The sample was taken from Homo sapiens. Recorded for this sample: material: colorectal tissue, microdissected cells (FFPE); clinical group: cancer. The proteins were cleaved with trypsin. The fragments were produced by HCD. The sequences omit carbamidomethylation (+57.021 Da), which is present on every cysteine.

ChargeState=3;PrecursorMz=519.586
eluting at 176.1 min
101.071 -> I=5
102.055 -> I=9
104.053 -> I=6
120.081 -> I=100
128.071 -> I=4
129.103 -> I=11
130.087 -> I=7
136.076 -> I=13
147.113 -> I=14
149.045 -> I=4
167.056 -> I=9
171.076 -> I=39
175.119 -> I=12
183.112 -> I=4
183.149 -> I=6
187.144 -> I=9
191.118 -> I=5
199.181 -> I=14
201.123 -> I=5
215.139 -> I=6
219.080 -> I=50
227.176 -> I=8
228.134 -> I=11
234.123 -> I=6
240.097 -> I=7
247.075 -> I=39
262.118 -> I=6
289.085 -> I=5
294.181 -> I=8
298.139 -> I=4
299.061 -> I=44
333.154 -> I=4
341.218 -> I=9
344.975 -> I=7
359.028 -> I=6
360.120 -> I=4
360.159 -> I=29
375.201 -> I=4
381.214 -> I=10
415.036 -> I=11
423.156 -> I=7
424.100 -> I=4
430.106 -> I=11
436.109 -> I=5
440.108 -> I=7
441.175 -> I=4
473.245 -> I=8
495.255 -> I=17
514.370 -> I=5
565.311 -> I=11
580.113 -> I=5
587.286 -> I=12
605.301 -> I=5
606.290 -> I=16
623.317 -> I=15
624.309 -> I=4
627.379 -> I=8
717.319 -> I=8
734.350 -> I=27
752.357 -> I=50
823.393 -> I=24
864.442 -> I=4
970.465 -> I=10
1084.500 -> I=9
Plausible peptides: {"DMILNFAEQNSFK": 0.99}
Chemical formula: C69H105N17O22S; Calculated mass: 1555.7341 Da; Intensity explained: 66%; Protein: 6-phosphofructo-2-kinase/fructose-2,6-bisphosphatase 2 (PFKFB2, O60825); Position in protein: 138-150; Species: Homo sapiens; Residues the ladder does not order: D1-M2
Fragment assignments: 120.081 imm. F, 752.357 y6, 219.080 a2, 247.075 b2, 360.159 b3, 734.350 b6, 823.393 y7, 495.255 y4, 606.290 y5-NH3, 623.317 y5, 147.113 y1, 199.181 internal IL-CO, 587.286 b5, 129.103 y1-H2O, 228.134 internal LN, 970.465 y8, 381.214 y3, 102.055 imm. E, 341.218 internal ILN, 1084.500 y9, 473.245 b4, 294.181 y2, 717.319 b6-NH3, 227.176 internal IL, 130.087 y1-NH3, 262.118 internal NF, 104.053 imm. M, 234.123 internal NF-CO, 605.301 y5-H2O, 101.071 imm. Q, 375.201 internal LNF, 333.154 internal NFA